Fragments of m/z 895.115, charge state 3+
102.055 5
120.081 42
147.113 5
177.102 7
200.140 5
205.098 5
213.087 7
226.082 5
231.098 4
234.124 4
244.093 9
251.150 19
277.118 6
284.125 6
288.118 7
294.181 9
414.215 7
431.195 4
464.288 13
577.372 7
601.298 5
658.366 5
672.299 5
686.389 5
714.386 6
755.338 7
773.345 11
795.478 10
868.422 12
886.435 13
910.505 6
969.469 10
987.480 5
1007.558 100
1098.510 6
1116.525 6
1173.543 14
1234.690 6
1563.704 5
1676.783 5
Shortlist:
1. LHYEETITEGFENIPDAFLGLFK [very high]
Formula: C126H183N27O38
Calculated mass: 2682.3217 Da
Matched intensity: 94%
Bond coverage: 17 of 22
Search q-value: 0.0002
Protein match: Putative NADP-dependent oxidoreductase YfmJ (yfmJ, O34812)
Location: 302-324
Precursor neutral mass: 2682.323 Da
Fragment matches: 147.113 y1 | 294.181 y2 | 464.288 y4 | 577.372 y5 | 795.478 y7 | 910.505 y8 | 1007.558 y9 | 1234.690 y11 | 251.150 b2 | 414.215 b3 | 672.299 b5 | 773.345 b6 | 886.435 b7 | 987.480 b8 | 1116.525 b9 | 1173.543 b10 | 1563.704 b13 | 1676.783 b14 | 755.338 b6-H2O | 868.422 b7-H2O | 969.469 b8-H2O | 1098.510 b9-H2O | 177.102 int(GF-CO) | 205.098 int(GF) | 213.087 int(PD) | 226.082 int(EN-H2O) | 231.098 int(ET) | 244.093 int(EN) | 277.118 int(FE) | 284.125 int(PDA) | 288.118 int(TEG) | 431.195 int(PDAF) | 601.298 int(PDAFLG) | 102.055 imm(E) | 120.081 imm(F)

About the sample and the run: The analysed material came from Bacillus subtilis subsp. subtilis str. 168. Conditions of this sample: strain: 168. Digestion protease: trypsin. Spectra from Q Exactive.